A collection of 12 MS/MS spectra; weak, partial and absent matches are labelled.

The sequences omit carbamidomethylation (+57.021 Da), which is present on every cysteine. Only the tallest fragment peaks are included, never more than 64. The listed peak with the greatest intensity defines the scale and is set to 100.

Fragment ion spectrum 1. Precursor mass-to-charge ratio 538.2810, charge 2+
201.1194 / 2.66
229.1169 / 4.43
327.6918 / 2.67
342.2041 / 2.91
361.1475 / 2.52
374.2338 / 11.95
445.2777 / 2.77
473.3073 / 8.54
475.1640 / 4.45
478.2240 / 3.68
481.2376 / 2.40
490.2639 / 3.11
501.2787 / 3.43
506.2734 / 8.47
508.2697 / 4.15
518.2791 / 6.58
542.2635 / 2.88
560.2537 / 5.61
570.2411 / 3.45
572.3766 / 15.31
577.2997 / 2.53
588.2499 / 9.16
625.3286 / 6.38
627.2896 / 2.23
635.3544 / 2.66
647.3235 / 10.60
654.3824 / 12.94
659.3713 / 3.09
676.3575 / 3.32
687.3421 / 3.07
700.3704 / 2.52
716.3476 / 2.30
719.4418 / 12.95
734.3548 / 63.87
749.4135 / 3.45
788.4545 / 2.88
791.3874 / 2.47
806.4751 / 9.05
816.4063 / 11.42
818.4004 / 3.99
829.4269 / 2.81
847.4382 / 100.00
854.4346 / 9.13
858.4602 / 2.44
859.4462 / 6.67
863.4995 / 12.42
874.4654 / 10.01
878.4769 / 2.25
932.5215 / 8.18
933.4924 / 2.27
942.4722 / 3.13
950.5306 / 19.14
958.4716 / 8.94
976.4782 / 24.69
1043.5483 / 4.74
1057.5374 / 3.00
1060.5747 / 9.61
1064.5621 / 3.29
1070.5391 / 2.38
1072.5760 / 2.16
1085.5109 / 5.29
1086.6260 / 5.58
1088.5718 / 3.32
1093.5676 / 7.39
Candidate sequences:
  VELSEEELK, probability 0.99
Modified residues: none
Theoretical neutral mass: 1074.5445 Da
Mass error: +2.8 ppm
Precursor neutral mass: 1074.547 Da
Order not shown by the fragments: E6-K9
Peak assignments:
mz,ion
518.2791,y4
647.3235,y5
734.3548,y6
847.4382,y7
976.4782,y8
229.1169,b2
342.2041,b3
716.3476,y6-H2O
829.4269,y7-H2O
958.4716,y8-H2O
201.1194,a2
475.1640,internal-SEEE

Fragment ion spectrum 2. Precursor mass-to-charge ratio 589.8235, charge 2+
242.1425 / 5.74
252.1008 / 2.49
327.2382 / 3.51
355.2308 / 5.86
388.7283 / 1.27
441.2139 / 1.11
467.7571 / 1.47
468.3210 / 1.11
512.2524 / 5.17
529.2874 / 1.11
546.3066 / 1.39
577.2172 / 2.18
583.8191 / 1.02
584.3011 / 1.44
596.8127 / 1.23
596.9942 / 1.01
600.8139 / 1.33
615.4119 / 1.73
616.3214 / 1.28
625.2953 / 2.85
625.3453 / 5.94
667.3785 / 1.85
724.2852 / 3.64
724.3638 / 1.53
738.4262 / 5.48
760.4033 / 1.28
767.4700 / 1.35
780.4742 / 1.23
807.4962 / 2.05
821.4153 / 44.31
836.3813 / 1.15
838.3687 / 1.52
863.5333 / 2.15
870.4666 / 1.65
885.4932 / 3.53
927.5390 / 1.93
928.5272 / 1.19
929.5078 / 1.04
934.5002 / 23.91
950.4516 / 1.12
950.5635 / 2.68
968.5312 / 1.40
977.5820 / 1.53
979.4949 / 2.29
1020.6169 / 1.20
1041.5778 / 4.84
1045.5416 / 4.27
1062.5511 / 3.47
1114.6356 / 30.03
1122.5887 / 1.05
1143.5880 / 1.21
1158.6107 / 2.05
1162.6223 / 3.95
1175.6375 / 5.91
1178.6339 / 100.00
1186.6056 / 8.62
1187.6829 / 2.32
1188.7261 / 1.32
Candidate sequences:
  HNFLLLFM(ox)K, probability 0.90
Modified residues: oxidation on M8
Theoretical neutral mass: 1177.6318 Da
Mass error: +0.6 ppm
Precursor neutral mass: 1177.632 Da
Order not shown by the fragments: M8-K9
Peak assignments:
mz,ion
441.2139,y3
667.3785,y5
780.4742,y6
927.5390,y7
1041.5778,y8
512.2524,b4
625.3453,b5
738.4262,b6
885.4932,b7
863.5333,y7-CH4SO
977.5820,y8-CH4SO
968.5312,b8-CH4SO
1178.6339,p

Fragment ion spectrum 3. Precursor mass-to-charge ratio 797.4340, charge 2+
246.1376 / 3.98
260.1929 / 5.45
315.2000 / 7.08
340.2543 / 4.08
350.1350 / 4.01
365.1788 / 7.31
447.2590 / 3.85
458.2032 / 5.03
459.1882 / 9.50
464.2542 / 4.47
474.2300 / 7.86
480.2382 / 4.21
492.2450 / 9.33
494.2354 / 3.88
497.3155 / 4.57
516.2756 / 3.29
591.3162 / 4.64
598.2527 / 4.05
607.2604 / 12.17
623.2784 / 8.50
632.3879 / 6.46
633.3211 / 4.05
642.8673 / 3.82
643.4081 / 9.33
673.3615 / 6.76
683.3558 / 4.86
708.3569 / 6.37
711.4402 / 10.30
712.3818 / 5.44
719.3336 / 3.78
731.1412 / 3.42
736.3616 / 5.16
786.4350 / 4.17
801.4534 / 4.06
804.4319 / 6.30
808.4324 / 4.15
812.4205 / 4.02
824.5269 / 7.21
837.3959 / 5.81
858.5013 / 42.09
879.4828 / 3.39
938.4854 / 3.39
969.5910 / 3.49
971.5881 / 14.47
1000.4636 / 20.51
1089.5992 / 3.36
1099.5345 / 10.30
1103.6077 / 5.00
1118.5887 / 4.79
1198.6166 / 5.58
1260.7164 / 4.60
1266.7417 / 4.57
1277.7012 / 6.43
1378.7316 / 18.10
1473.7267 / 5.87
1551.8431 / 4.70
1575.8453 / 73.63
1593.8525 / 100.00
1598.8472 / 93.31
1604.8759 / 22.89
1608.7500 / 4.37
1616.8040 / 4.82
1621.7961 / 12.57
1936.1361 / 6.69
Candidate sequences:
  QAEFFLSQQAALLK, probability 0.90
Modified residues: none
Theoretical neutral mass: 1592.8562 Da
Mass error: -1.8 ppm
Precursor neutral mass: 1592.853 Da
Order not shown by the fragments: Q1-F5, S7-Q8, Q9-L12, L13-K14
Peak assignments:
mz,ion
260.1929,y2
643.4081,y6
858.5013,y8
971.5881,y9
623.2784,b5
736.3616,b6
458.2032,b4-H2O
459.1882,b4-NH3
719.3336,b6-NH3
1593.8525,p

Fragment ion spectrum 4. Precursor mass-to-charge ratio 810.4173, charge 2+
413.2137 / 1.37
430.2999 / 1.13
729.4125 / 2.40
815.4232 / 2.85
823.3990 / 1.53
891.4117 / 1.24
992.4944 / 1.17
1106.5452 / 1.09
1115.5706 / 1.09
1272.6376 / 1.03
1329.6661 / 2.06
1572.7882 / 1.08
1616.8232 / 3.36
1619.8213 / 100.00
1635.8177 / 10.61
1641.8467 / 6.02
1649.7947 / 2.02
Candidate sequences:
  YLLDRDDPSDVLAK, probability 0.60
  other, probability 0.40
Precursor neutral mass: 1618.820 Da
Peak assignments:
mz,ion
430.2999,y4
729.4125,y7
1115.5706,y10
891.4117,b7
1619.8213,p

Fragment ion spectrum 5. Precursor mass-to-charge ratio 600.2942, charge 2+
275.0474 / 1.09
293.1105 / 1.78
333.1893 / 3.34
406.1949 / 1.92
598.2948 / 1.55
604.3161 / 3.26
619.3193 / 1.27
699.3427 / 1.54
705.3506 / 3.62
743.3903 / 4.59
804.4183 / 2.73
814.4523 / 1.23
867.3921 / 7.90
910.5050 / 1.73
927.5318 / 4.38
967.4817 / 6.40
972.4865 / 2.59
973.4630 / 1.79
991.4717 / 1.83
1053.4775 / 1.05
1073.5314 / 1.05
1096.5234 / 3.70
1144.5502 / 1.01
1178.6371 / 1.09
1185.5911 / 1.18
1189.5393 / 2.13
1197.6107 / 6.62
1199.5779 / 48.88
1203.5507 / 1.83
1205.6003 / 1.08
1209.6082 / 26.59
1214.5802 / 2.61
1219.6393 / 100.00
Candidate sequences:
  GASERPGPDWK, probability 0.90
Modified residues: none
Theoretical neutral mass: 1198.5731 Da
Mass error: +0.6 ppm
Precursor neutral mass: 1198.574 Da
Order not shown by the fragments: G1-R5, G7-D9
Peak assignments:
mz,ion
333.1893,y2
699.3427,y6
598.2948,b6
867.3921,b9
1053.4775,b10
967.4817,y8-NH3
1199.5779,p

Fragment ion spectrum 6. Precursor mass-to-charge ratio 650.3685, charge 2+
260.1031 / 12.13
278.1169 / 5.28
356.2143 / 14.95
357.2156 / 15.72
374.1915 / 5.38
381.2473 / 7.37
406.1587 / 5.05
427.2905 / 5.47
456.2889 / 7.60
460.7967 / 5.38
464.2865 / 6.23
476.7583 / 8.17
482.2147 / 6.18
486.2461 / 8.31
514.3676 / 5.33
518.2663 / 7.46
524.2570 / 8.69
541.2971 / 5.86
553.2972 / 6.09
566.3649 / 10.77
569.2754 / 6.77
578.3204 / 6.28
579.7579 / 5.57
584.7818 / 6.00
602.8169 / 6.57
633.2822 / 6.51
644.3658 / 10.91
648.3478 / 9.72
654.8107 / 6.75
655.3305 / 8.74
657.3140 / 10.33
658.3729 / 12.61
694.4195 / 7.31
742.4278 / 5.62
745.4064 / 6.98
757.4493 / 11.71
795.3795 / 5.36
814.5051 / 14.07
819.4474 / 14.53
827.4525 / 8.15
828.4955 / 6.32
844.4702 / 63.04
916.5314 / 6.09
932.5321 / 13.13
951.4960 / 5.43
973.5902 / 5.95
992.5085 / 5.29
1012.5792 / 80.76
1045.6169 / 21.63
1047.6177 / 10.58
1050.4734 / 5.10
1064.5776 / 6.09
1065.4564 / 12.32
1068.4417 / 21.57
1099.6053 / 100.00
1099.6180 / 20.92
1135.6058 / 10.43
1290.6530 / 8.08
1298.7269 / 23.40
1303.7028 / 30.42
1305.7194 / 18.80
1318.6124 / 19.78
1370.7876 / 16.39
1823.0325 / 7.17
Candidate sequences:
  SISPSALQDLLR, probability 0.90
Modified residues: none
Theoretical neutral mass: 1298.7194 Da
Mass error: +2.3 ppm
Precursor neutral mass: 1298.722 Da
Order not shown by the fragments: S1-I2, P4-S5, Q8-R12
Peak assignments:
mz,ion
644.3658,y5
757.4493,y6
828.4955,y7
1012.5792,y9
1099.6053,y10
541.2971,y10-H2O²⁺

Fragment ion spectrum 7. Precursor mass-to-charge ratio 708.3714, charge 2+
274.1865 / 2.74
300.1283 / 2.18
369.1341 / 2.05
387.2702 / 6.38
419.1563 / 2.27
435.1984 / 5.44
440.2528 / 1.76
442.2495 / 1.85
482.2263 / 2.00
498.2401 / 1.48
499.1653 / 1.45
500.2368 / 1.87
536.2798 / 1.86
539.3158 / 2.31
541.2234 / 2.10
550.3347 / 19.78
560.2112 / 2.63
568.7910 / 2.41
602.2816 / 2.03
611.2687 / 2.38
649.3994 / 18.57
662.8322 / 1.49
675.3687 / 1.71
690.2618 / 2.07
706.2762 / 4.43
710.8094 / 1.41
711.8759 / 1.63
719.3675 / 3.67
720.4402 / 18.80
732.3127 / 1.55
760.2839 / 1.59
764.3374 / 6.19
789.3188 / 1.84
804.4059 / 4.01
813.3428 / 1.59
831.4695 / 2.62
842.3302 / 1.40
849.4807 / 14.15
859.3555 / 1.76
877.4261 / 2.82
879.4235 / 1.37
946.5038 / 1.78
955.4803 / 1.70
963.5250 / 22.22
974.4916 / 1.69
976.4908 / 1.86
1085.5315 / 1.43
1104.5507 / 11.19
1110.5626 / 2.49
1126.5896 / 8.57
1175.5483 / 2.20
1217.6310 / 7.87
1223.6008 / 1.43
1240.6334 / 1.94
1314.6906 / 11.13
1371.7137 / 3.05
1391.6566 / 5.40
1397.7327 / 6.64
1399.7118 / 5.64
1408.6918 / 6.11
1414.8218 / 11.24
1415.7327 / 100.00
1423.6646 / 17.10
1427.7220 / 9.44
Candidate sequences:
  TPIQVLHEYGMK, probability 0.90
Modified residues: none
Theoretical neutral mass: 1414.7279 Da
Mass error: +0.3 ppm
Precursor neutral mass: 1414.728 Da
Order not shown by the fragments: H7-E8, Y9-K12
Peak assignments:
mz,ion
498.2401,y4
764.3374,y6
877.4261,y7
976.4908,y8
1104.5507,y9
1217.6310,y10
1314.6906,y11
440.2528,b4
539.3158,b5
1415.7327,p

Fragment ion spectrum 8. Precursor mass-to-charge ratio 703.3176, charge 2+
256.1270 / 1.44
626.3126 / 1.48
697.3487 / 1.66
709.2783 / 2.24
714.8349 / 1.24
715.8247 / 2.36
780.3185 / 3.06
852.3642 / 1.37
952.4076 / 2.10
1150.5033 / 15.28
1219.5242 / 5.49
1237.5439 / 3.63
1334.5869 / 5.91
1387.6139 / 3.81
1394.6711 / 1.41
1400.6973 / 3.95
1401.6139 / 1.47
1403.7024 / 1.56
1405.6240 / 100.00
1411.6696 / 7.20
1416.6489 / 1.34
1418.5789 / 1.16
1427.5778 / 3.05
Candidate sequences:
  APSPTTAAGEESCK, probability 0.90
Modified residues: only the fixed ones
Theoretical neutral mass: 1404.6191 Da
Mass error: +1.1 ppm
Precursor neutral mass: 1404.621 Da
Order not shown by the fragments: P4-T5, T6-A7, G9-K14
Peak assignments:
mz,ion
709.2783,y6
780.3185,y7
952.4076,y9
1150.5033,y11
1237.5439,y12
1334.5869,y13
256.1270,b3
626.3126,b7
697.3487,b8
1219.5242,y12-H2O
1405.6240,p

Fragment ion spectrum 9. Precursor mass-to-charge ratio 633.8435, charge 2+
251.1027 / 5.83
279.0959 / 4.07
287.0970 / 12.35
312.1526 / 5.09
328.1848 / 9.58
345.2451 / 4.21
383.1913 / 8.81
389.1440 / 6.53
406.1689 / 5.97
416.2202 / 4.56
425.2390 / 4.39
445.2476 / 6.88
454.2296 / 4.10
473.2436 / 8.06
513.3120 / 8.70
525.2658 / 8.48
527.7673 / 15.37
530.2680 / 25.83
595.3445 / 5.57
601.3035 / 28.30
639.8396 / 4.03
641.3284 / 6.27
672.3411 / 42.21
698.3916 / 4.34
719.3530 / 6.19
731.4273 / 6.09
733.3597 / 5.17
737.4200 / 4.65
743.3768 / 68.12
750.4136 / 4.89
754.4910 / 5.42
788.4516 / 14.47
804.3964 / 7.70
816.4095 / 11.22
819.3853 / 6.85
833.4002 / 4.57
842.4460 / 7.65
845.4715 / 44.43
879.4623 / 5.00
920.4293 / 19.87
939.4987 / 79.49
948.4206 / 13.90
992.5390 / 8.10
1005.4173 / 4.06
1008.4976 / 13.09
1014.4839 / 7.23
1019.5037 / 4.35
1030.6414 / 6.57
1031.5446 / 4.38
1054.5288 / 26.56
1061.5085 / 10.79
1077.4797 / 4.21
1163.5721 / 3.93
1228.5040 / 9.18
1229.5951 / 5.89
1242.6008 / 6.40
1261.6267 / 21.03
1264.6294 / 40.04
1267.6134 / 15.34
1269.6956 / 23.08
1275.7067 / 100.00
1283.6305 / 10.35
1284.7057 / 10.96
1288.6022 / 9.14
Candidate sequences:
  LVDPVAAAGGPGSR, probability 0.99
Modified residues: none
Theoretical neutral mass: 1265.6728 Da
Mass error: -0.3 ppm
Precursor neutral mass: 1265.672 Da
Order not shown by the fragments: L1-V2, P11-R14
Peak assignments:
mz,ion
416.2202,y4
473.2436,y5
530.2680,y6
601.3035,y7
672.3411,y8
743.3768,y9
842.4460,y10
939.4987,y11
1054.5288,y12
527.7673,y12²⁺
328.1848,b3
425.2390,b4
595.3445,b6
737.4200,b8
312.1526,internal-VDP
383.1913,internal-DPVA

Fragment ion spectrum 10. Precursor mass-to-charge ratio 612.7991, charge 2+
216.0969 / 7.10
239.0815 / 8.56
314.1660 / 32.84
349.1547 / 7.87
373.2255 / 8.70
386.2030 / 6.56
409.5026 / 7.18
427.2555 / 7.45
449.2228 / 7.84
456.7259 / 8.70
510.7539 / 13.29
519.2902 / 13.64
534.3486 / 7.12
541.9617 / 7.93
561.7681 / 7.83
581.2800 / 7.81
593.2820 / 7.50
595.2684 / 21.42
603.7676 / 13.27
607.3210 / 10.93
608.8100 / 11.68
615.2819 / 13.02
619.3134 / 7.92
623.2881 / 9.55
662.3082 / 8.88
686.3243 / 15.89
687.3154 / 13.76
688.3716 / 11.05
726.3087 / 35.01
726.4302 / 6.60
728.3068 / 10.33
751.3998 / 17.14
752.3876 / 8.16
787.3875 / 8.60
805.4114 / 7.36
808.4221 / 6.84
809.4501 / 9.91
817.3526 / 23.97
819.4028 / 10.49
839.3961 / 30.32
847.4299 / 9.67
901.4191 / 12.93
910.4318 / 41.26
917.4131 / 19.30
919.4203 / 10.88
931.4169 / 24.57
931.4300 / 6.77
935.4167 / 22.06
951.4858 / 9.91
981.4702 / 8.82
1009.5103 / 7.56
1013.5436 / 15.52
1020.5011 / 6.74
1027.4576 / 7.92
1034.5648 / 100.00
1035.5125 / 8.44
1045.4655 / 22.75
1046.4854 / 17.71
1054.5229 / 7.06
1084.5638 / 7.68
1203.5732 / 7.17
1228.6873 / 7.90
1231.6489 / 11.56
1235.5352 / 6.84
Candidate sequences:
  TNVALMCM(ox)LR, probability 0.98
Modified residues: oxidation on M8
Theoretical neutral mass: 1223.5825 Da
Mass error: +1.0 ppm
Precursor neutral mass: 1223.584 Da
Order not shown by the fragments: T1-N2, C7-R10
Peak assignments:
mz,ion
595.2684,y4
726.3087,y5
839.3961,y6
910.4318,y7
1009.5103,y8
216.0969,b2
386.2030,b4
662.3082,y5-CH4SO

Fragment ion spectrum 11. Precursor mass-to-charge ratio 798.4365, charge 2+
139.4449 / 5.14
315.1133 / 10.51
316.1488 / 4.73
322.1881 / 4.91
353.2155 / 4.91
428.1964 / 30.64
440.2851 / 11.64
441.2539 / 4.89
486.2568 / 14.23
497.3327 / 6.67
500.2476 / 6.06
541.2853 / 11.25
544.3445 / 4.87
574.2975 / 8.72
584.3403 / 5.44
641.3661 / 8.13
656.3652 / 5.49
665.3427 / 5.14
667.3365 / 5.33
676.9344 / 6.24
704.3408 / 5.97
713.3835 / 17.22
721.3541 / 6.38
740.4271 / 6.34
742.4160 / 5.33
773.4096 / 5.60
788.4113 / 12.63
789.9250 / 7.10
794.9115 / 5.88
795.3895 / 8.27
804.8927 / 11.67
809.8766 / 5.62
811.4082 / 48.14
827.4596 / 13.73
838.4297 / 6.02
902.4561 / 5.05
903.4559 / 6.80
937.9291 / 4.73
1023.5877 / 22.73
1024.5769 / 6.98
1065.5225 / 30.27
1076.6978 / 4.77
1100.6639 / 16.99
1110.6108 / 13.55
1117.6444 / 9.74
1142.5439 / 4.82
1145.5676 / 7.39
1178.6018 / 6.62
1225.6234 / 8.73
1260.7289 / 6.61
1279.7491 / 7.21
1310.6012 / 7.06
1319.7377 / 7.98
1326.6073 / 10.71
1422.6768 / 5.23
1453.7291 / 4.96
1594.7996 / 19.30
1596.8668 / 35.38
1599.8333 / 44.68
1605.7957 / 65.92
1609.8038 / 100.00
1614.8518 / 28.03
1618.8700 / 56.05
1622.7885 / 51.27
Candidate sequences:
  AVSLDSPVSVGSGPPVK, probability 0.99
Modified residues: none
Theoretical neutral mass: 1594.8566 Da
Mass error: +1.1 ppm
Precursor neutral mass: 1594.858 Da
Order not shown by the fragments: A1-V2, S3-L4, P7-V8, S12-G13, P14-K17
Peak assignments:
mz,ion
440.2851,y4
584.3403,y6
641.3661,y7
740.4271,y8
827.4596,y9
1023.5877,y11
1110.6108,y12
1225.6234,y13
713.3835,y15²⁺
486.2568,b5
353.2155,b4-H2O
838.4297,b9-H2O
789.9250,p-NH3²⁺

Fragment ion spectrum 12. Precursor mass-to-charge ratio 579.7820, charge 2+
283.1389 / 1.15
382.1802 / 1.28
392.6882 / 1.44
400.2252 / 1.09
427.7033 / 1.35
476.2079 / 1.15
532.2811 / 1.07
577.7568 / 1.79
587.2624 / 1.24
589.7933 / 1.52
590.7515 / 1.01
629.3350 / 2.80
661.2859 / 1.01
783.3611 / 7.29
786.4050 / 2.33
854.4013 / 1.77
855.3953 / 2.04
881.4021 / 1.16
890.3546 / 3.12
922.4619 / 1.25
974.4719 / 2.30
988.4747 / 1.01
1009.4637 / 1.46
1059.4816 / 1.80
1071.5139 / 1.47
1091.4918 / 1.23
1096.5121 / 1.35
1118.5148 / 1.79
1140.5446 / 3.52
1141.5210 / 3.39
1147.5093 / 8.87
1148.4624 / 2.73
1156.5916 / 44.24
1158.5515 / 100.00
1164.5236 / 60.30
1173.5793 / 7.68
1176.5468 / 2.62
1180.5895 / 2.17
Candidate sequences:
  SPGMEEKPQR, probability 0.90
Modified residues: none
Theoretical neutral mass: 1157.5499 Da
Mass error: -0.4 ppm
Precursor neutral mass: 1157.549 Da
Order not shown by the fragments: G3-M4, E5-K7, P8-R10
Peak assignments:
mz,ion
400.2252,y3
786.4050,y6
974.4719,y8
1071.5139,y9
1158.5515,p

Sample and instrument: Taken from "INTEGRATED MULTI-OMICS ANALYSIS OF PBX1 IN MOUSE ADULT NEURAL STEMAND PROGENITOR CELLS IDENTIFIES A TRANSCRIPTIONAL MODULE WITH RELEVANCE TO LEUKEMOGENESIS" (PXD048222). The sample comes from Mus musculus. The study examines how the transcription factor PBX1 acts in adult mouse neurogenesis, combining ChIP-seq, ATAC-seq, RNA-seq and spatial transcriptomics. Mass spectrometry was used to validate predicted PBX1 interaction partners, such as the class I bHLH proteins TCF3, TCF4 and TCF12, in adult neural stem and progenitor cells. Digestion of the proteins employed trypsin. Mass spectrometer: timsTOF Pro 2. Fragment m/z values are singly charged equivalents where a charge could be assigned, and as recorded otherwise.